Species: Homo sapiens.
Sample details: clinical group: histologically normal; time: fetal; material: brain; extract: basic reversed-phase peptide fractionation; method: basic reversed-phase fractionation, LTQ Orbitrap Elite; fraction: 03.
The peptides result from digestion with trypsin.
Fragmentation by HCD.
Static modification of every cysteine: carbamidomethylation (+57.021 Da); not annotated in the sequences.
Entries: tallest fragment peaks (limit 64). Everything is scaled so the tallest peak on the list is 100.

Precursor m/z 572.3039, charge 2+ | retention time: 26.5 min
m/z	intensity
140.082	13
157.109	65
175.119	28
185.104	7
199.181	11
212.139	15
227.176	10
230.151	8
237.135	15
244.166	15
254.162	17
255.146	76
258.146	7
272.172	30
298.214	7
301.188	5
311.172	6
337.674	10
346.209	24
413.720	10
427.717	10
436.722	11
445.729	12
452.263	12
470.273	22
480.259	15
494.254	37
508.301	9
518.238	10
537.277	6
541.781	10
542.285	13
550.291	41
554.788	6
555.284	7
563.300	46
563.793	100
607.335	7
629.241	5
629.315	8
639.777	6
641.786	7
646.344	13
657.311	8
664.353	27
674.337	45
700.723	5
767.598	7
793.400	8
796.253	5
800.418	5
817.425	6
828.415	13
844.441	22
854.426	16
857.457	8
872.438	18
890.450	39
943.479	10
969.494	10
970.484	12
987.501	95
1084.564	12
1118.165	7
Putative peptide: RPPEGHPTPR (prob. 99%)
Molecular formula: C49H78N18O14 | Calculated monoisotopic mass: 1142.5945 Da | Mass error: -1.1 ppm | Backbone bonds with an ion: 8 of 9 | Organism: Homo sapiens | Precursor neutral mass: 1142.593 Da | Order taken from the database: P7-T8
Ion assignments: {"y1-H2O": 157.11, "y1": 175.12, "b2-NH3": 237.14, "b2": 254.16, "y2-NH3": 255.15, "y2": 272.17, "b6(2+)": 337.67, "b8-H2O(2+)": 427.72, "b8(2+)": 436.72, "y8(2+)": 445.73, "y4-H2O": 452.26, "y4": 470.27, "b4": 480.26, "y9(2+)": 494.25, "internal PPEGH": 518.24, "b5": 537.28, "precursor-H2O(2+)": 563.30, "precursor-NH3(2+)": 563.79, "y5": 607.34, "y6-H2O": 646.34, "b6-NH3": 657.31, "y6": 664.35, "b6": 674.34, "y7": 793.40, "a8": 844.44, "b8-H2O": 854.43, "b8": 872.44, "y8": 890.45, "b9": 969.49, "y9-NH3": 970.48, "y9": 987.50}